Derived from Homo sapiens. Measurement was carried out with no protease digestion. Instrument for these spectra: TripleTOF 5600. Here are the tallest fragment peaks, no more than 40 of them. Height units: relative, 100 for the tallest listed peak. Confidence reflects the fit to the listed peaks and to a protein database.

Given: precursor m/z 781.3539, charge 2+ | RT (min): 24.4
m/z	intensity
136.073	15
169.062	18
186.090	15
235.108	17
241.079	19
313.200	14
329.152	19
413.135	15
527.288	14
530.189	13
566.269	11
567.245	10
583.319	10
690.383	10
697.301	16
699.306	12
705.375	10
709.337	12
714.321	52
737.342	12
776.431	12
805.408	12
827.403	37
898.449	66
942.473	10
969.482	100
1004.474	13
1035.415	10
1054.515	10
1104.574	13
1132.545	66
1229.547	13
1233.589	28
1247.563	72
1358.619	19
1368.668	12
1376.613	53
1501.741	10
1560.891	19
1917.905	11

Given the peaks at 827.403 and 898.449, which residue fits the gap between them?
Delta = 71.046; match: alanine (A) (residue mass 71.037).

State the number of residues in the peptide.
Residue count: 13.

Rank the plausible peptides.
1. GQEDYAAIRDNYF, probability 99%

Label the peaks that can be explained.
329.152 y(2); 714.321 y(5); 827.403 y(6); 898.449 y(7); 969.482 y(8); 1132.545 y(9); 1247.563 y(10); 1376.613 y(11); 186.090 b(2); 1004.474 b(9); 1233.589 b(11); 697.301 y(5)-NH3; 1229.547 y(10)-H2O; 1358.619 y(11)-H2O; 169.062 b(2)-NH3; 413.135 b(4)-NH3; 235.108 int. YA; 136.073 imm(Y)

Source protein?
Ras-related protein Ral-A (RALA, P11233), residues 71 to 83 (not unique: other genes encoding it, 1).

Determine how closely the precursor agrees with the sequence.
Referenced to the computed m/z of 781.3495, the error is +5.6 ppm.

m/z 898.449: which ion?
The signal at m/z 898.449 is annotated y(7): the last 7 residues (AIRDNYF), charge 1+.

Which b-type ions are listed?
b2, b9 and b11.